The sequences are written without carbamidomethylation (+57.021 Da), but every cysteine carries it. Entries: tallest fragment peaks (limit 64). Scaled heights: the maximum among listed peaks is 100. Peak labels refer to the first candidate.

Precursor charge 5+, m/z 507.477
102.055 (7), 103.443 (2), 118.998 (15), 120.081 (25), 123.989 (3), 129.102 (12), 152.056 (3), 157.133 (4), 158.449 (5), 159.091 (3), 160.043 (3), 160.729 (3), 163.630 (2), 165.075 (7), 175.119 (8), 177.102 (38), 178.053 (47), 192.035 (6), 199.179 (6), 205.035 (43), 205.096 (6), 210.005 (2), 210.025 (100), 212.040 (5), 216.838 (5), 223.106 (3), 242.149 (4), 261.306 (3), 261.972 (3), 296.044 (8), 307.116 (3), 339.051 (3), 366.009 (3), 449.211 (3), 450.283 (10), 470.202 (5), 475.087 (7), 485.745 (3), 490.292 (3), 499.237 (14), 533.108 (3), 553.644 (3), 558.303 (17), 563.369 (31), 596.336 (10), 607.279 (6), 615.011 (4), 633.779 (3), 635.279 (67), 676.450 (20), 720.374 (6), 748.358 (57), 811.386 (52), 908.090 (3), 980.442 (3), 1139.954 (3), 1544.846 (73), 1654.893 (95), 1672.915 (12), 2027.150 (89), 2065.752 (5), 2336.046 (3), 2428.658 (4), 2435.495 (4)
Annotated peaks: 175.119 (y1+), 450.283 (y3+), 563.369 (y4+), 676.450 (y5+), 1544.846 (y13+), 1672.915 (y14+), 558.303 (y14+++), 449.211 (b3+), 635.279 (b5+), 748.358 (b6+), 1654.893 (y14-H2O+), 607.279 (a5+), 242.149 (int(IQ)), 102.055 (imm. E), 120.081 (imm. F)
Top candidate: RYEGEIIQSDRPGENILLFKR
Probability correct: 0.90
PTMs: none; Molecular formula: C112H181N33O34; Share of listed intensity explained: 43%; Observed mass: 2532.349 Da; Residues the ladder does not order: R1-E3, G4-E5, S9-I16, F19-K20

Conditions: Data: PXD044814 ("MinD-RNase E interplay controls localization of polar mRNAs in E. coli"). The sample was obtained from Escherichia coli. The sample: strain: chi1488 (minicell-producing); material: minicells (cell poles); extract: anti-GFP pull-down of MS2-GFP-bound RNA, on-bead tryptic digest. Peptides were produced with trypsin as the protease. Note that the instrument was Q Exactive Plus. The software merged each recognised isotope cluster into one peak at charge 1.